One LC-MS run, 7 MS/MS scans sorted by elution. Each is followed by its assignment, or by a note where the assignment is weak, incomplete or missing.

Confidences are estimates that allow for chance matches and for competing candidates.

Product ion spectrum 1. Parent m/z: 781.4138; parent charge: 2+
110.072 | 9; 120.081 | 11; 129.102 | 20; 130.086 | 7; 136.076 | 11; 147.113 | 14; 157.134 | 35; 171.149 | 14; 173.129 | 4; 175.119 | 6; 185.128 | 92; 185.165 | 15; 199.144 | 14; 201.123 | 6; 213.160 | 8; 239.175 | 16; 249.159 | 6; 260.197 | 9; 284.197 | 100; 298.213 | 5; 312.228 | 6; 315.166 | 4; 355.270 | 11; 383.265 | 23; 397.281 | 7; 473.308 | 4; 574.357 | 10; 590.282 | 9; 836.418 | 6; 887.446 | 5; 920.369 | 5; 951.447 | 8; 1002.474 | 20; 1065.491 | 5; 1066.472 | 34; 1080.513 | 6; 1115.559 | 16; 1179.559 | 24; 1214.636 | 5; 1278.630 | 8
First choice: ALVVLN[+0.9840]DM[+15.9949]DTNVIK [0.98]
Fragment annotation: {"147.113": "y1", "260.197": "y2", "473.308": "y4", "574.357": "y5", "836.418": "y7", "951.447": "y8", "1066.472": "y9", "1179.559": "y10", "590.282": "y10++", "1278.630": "y11", "185.128": "b2", "284.197": "b3", "383.265": "b4", "129.102": "y1-H2O", "130.086": "y1-NH3", "887.446": "y8-CH4SO", "1002.474": "y9-CH4SO", "1115.559": "y10-CH4SO", "157.134": "a2", "355.270": "a4", "171.149": "VV-CO internal", "185.165": "LV-CO internal", "199.144": "VV internal", "213.160": "LV internal", "312.228": "LVV internal", "315.166": "TNV internal"}

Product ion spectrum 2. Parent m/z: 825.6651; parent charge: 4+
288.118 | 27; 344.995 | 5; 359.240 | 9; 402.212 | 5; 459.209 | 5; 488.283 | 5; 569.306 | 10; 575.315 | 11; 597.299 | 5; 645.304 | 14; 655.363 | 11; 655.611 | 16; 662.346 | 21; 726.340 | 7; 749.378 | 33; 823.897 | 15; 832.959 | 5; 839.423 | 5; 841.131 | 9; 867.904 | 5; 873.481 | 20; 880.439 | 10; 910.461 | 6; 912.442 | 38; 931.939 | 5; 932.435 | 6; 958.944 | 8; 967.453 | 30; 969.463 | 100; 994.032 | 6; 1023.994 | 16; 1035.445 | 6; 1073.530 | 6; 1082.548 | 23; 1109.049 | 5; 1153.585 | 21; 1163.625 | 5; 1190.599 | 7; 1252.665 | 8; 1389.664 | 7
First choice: TGEPAENHAQGTKNEAVQALVALGYSSSEALR isolated at M+1 [0.90]
Fragment annotation: {"359.240": "y3", "488.283": "y4", "575.315": "y5", "662.346": "y6", "749.378": "y7", "912.442": "y8", "969.463": "y9", "1082.548": "y10", "1153.585": "y11", "288.118": "b3", "1035.445": "b10", "867.904": "b17++", "931.939": "b18++", "967.453": "b19++", "645.304": "b19+++", "1023.994": "b20++", "1073.530": "b21++", "1109.049": "b22++", "958.944": "b19-NH3++", "932.435": "b18++ iso1"}

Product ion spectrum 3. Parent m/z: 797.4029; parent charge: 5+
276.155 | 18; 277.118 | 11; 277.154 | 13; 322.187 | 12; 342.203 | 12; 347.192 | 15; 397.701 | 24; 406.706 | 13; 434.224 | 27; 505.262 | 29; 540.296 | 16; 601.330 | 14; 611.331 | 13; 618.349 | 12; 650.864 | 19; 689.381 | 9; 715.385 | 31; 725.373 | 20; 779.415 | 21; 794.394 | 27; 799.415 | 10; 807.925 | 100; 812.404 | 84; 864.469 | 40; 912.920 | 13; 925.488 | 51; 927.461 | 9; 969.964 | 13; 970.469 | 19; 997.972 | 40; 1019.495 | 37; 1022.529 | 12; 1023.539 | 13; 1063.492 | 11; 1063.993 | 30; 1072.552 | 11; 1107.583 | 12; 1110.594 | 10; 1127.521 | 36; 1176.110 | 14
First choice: KGPAWANSLFEDNAEHGLGMQIGQEVLRDQAIASAEK isolated at M+2 [0.99]
Fragment annotation: {"276.155": "y2", "347.192": "y3", "434.224": "y4", "505.262": "y5", "618.349": "y6", "689.381": "y7", "601.330": "y11++", "650.864": "y12++", "715.385": "y13++", "779.415": "y14++", "807.925": "y15++", "864.469": "y16++", "1022.529": "y19++", "1107.583": "y21++", "1176.110": "y22++", "927.461": "y26+++", "970.469": "y27+++", "1019.495": "y28+++", "540.296": "b5", "611.331": "b6", "725.373": "b7", "812.404": "b8", "406.706": "b8++", "925.488": "b9", "1072.552": "b10", "912.920": "b17++", "997.972": "b19++", "1063.492": "b20++", "1127.521": "b21++", "794.394": "b8-H2O", "397.701": "b8-H2O++", "277.118": "FE internal", "342.203": "EVL internal", "1063.993": "b20++ iso1"}

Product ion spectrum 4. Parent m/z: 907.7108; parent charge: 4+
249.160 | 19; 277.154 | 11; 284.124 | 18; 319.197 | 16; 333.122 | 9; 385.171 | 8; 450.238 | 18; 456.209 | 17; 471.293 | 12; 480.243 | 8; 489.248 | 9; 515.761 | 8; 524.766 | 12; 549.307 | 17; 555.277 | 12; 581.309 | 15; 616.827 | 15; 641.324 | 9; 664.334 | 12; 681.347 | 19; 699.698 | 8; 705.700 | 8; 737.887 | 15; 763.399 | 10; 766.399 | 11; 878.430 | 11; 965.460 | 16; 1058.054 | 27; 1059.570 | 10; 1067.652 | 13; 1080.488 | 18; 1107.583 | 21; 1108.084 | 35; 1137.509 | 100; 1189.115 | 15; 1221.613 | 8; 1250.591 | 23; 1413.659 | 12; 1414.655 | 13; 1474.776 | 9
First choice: KPAPDMVHTALAELGKPADTAVYIGDSDVDVMTAK isolated at M+1 [0.99]
Fragment annotation: {"319.197": "y3", "450.238": "y4", "549.307": "y5", "664.334": "y6", "763.399": "y7", "878.430": "y8", "965.460": "y9", "1080.488": "y10", "1137.509": "y11", "1250.591": "y12", "1413.659": "y13", "489.248": "b9++", "524.766": "b10++", "581.309": "b11++", "616.827": "b12++", "681.347": "b13++", "1474.776": "b14", "737.887": "b14++", "766.399": "b15++", "1058.054": "b21++", "705.700": "b21+++", "1107.583": "b22++", "1189.115": "b23++", "480.243": "b9-H2O++", "515.761": "b10-H2O++", "249.160": "YI-CO internal", "277.154": "YI internal", "284.124": "APD internal", "385.171": "PADT internal", "456.209": "PADTA internal", "555.277": "PADTAV internal", "1108.084": "b22++ iso1", "1414.655": "y13 iso1"}

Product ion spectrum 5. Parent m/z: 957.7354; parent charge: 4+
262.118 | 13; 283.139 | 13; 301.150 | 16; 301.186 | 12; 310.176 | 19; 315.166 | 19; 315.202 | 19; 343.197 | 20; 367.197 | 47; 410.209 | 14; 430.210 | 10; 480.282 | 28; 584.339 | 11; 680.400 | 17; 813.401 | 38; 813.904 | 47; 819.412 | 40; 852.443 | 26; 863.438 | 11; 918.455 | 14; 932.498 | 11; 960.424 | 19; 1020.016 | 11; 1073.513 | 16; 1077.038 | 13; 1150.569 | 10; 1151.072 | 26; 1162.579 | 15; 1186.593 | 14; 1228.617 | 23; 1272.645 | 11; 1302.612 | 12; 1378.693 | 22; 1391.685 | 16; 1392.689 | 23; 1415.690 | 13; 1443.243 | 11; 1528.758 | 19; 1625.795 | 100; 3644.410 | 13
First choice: GSVVGNSTELKN[+0.9840]DIIFNSVQVPHYNYVGDSILGYK [0.75]; GSVVGN[+0.9840]STELKNDIIFNSVQVPHYNYVGDSILGYK [0.10]
The fragments leave the site open.
Fragment annotation, assuming the first: {"310.176": "y2", "367.197": "y3", "480.282": "y4", "680.400": "y6", "852.443": "y8", "1228.617": "y11", "1391.685": "y12", "1625.795": "y14", "813.401": "y14++", "1020.016": "y18++", "1077.038": "y19++", "1150.569": "y20++", "1378.693": "y24++", "1162.579": "y31+++", "343.197": "b4", "1302.612": "b13", "1415.690": "b14", "918.455": "y16-NH3++", "315.202": "a4", "262.118": "FN internal", "283.139": "NSV-H2O internal", "301.150": "NSV internal", "315.166": "SVQ internal", "813.904": "y14++ iso1", "1151.072": "y20++ iso1", "1392.689": "y12 iso1"}

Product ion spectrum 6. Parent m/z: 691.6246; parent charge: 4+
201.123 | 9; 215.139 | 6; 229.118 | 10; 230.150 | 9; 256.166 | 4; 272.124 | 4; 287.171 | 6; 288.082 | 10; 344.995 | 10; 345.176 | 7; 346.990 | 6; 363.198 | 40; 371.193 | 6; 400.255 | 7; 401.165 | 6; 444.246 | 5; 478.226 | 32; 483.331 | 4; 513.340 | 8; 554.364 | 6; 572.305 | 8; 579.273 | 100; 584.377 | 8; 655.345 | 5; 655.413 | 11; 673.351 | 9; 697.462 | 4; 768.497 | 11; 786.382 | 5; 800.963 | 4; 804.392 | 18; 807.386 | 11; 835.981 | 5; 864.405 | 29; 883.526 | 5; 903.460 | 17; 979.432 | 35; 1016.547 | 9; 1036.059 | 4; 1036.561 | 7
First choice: TKDVGATMVITGKILAALDGDITDSTR isolated at M+1 [0.99]
Fragment annotation: {"363.198": "y3", "478.226": "y4", "579.273": "y5", "807.386": "y7", "864.405": "y8", "979.432": "y9", "230.150": "b2", "345.176": "b3", "444.246": "b4", "572.305": "b6", "673.351": "b7", "804.392": "b8", "903.460": "b9", "1016.547": "b10", "835.981": "b17++", "1036.059": "b21++", "1036.561": "y20-H2O++", "655.345": "b7-H2O", "786.382": "b8-H2O", "201.123": "LD-CO internal", "215.139": "IT internal", "229.118": "LD internal", "256.166": "LAA internal", "272.124": "DVG internal", "287.171": "TGK internal", "288.082": "DGD internal", "371.193": "AALD internal", "400.255": "ITGK internal", "401.165": "LDGD internal"}

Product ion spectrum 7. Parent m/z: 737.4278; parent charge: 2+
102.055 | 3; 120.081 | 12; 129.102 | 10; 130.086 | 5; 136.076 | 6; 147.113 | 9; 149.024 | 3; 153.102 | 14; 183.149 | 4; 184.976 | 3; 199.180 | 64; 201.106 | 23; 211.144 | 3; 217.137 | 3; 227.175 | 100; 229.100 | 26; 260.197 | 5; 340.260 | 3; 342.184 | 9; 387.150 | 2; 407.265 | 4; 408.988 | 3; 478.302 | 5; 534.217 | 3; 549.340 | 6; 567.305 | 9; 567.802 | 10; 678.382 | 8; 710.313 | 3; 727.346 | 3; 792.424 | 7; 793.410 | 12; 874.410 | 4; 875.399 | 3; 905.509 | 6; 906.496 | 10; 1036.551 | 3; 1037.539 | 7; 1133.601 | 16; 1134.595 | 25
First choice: ILIPMINEAAFIK isolated at M+1 [0.50]; ILIPMIN[+0.9840]EAAFIK [0.35]
Either deamidation, or the instrument picked a heavier isotope.
Fragment annotation, assuming the first: {"147.113": "y1", "260.197": "y2", "407.265": "y3", "478.302": "y4", "549.340": "y5", "678.382": "y6", "792.424": "y7", "905.509": "y8", "1036.551": "y9", "1133.601": "y10", "567.305": "y10++", "227.175": "b2", "340.260": "b3", "129.102": "y1-H2O", "130.086": "y1-NH3", "199.180": "a2", "183.149": "IP-CO internal", "201.106": "PM-CO internal", "211.144": "IP internal", "229.100": "PM internal", "342.184": "IPM internal", "102.055": "imm E", "120.081": "imm F", "567.802": "y10++ iso1", "1134.595": "y10 iso1"}

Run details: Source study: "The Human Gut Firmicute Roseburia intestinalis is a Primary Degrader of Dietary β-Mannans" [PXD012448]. The sample was taken from Roseburia intestinalis L1-82. Mid-exponential cultures; bead-beating lysis, TCA precipitation, SDS-PAGE cut into five slices, in-gel tryptic digestion, C18 ZipTip desalting; nanoLC-MS/MS on Q Exactive; MaxQuant label-free quantification. Sample conditions: strain: L1-82; genome: PRJNA30005; medium: YCFA with 0.5% acetylated galactoglucomannan; time: mid-exponential phase. The digest was prepared with trypsin. The instrument in this experiment was Q Exactive; ions were fragmented by HCD.